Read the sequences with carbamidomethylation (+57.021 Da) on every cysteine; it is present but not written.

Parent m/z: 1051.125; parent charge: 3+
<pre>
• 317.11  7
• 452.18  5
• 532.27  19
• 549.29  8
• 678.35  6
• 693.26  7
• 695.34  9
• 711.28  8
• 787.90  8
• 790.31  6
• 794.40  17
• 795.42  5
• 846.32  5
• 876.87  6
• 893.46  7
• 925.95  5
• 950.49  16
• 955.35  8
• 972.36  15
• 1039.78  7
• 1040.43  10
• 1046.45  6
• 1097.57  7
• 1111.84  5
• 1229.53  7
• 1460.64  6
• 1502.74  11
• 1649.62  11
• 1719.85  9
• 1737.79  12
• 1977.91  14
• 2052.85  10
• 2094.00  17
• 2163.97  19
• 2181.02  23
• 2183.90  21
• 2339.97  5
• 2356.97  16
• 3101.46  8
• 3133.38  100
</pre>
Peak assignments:
mz,ion
532.27,y4
794.40,y6
950.49,y8
972.36,b8
1649.62,b14
1502.74,y13
695.34,y5
955.35,b8-NH3
549.29,y9++
893.46,y7
1097.57,y9
317.11,b3
2339.97,b21-H2O
925.95,y16++
Best candidate: SNDYTEDFSNQNYAFGNSFGVVYEDIR
Est. probability: 90%
Other possibilities: none
PTMs: none | Chemical formula: C139H191N35O50 | Calculated mass: 3150.3479 Da | Source protein: TonB-dependent receptor (SAMN05444388_10613, A0A1M5PR17) | Location: 419-445 | Protein's organism: Flavobacterium johnsoniae | Precursor neutral mass: 3150.353 Da | Residues the ladder does not order: S1-D3, Y4-F8, S9-Q11, N12-A14, F15-S18, E24-R27

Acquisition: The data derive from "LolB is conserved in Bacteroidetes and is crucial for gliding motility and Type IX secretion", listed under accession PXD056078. The sample was sourced from Flavobacterium johnsoniae. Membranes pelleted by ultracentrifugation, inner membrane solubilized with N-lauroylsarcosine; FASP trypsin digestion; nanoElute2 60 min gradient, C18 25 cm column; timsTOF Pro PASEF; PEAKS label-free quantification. The peptides come from proteins digested with trypsin. Tandem mass spectra were obtained on timsTOF Pro.